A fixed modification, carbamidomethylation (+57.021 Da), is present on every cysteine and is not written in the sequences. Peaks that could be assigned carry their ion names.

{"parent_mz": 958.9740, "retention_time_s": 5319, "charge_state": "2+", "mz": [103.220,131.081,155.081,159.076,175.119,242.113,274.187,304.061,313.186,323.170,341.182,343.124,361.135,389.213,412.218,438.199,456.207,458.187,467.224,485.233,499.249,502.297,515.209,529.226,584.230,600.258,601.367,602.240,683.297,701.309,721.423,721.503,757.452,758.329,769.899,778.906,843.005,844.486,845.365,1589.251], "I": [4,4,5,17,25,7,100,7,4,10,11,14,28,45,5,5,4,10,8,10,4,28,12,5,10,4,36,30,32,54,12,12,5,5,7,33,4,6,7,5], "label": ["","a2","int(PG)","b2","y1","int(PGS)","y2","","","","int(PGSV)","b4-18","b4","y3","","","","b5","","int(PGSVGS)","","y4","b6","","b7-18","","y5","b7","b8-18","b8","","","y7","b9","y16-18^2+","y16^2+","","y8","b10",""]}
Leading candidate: ASSDPGSVGSPMSGVVIDVR (99%)
Modifications: none; Formula: C79H133N23O30S; Theoretical neutral mass: 1915.9309 Da; Error: +1.3 ppm; Explained intensity: 85%; Bond coverage: 15 of 19; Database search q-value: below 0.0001; Species: Cryptococcus neoformans; Precursor neutral mass: 1915.933 Da

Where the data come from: The biological material was derived from Cryptococcus neoformans VNI. Conditions of this sample: strain: clinical isolate 2807 (VNI); material: cytoplasmic protein extract of yeast cells; medium: minimal medium. The enzyme used for digestion was trypsin. Spectrometer: Q Exactive HF.